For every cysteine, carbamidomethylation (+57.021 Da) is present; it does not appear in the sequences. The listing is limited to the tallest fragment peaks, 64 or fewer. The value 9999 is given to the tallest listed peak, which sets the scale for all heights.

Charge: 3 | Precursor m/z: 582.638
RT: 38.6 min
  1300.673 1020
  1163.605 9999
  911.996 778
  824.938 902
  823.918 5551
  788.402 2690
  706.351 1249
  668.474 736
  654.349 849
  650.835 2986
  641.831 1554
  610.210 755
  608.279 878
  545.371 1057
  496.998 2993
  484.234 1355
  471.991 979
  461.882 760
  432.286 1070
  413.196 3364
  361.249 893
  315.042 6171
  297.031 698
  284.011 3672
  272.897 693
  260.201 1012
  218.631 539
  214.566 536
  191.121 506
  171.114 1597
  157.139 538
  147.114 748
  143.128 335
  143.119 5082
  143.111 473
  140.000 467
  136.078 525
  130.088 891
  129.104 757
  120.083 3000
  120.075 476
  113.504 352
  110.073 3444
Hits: {"VAFQHPENYDLATLK": "near certain"}
PTMs: none
Chemical formula: C80H120N20O24
Monoisotopic mass: 1744.8784 Da
Intensity explained: 67%
Measured neutral mass: 1744.892 Da
Residues the ladder does not order: F3-Q4, P6-D10
Peak assignments:
  1300.673 1020 y11
  1163.605 9999 y10
  911.996 778 none
  824.938 902 none
  823.918 5551 y14++
  788.402 2690 y13++
  706.351 1249 y12-NH3++
  668.474 736 none
  654.349 849 none
  650.835 2986 y11++
  641.831 1554 y11-H2O++
  610.210 755 none
  608.279 878 none
  545.371 1057 y5
  496.998 2993 none
  484.234 1355 internal-AFQH
  471.991 979 none
  461.882 760 none
  432.286 1070 y4
  413.196 3364 internal-FQH
  361.249 893 y3
  315.042 6171 none
  297.031 698 none
  284.011 3672 none
  272.897 693 none
  260.201 1012 y2
  218.631 539 none
  214.566 536 none
  191.121 506 none
  171.114 1597 b2
  157.139 538 none
  147.114 748 y1
  143.128 335 none
  143.119 5082 a2
  143.111 473 none
  140.000 467 none
  136.078 525 imm(Y)
  130.088 891 y1-NH3
  129.104 757 y1-H2O
  120.083 3000 imm(F)
  120.075 476 none
  113.504 352 none
  110.073 3444 imm(H)

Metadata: Organism: Homo sapiens. Peptides were fragmented with HCD.